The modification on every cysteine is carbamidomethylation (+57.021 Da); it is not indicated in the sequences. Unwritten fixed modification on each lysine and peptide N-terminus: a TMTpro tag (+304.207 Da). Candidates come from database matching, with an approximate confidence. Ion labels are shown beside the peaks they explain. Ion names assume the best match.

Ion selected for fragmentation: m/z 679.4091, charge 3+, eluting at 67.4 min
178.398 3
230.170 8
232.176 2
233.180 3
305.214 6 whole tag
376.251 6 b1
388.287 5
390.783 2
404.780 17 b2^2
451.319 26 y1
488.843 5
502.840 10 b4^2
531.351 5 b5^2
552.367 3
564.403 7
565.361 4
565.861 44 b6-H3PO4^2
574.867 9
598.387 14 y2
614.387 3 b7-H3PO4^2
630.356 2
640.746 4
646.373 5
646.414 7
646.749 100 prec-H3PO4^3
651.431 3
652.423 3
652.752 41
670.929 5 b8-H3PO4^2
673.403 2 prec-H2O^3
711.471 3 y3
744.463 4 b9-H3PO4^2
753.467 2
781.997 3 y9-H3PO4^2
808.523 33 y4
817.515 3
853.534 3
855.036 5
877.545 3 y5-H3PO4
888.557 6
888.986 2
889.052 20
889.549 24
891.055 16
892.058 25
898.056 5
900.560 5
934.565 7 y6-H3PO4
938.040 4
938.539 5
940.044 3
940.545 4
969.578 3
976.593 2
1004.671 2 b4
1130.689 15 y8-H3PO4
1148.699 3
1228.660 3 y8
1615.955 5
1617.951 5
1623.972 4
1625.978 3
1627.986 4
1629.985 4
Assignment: AKPVGS(+79.97)PLFK
Confidence in the match: high, 99%
Elemental formula: C74[13C]21H158N15[15N]6O24P
Error: +0.1 ppm
Share of listed intensity explained: 52%
Organism: Homo sapiens
Measured neutral mass: 2035.205 Da
Order taken from the database: P3-V4

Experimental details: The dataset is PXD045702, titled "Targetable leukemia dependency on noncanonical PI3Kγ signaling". The sample was taken from Homo sapiens. The study examines the dependency of acute leukemia cells on noncanonical PI3Kγ signaling, including PAK1 as a substrate, and the effects of the PI3Kγ inhibitor eganelisib. These runs are two injections of one TMTpro-18plex multiplexed phosphopeptide-enriched sample, so the conditions are mixed within each run. The proteins underwent trypsin digestion. The instrument was Orbitrap Fusion Lumos, and the fragmentation method was HCD.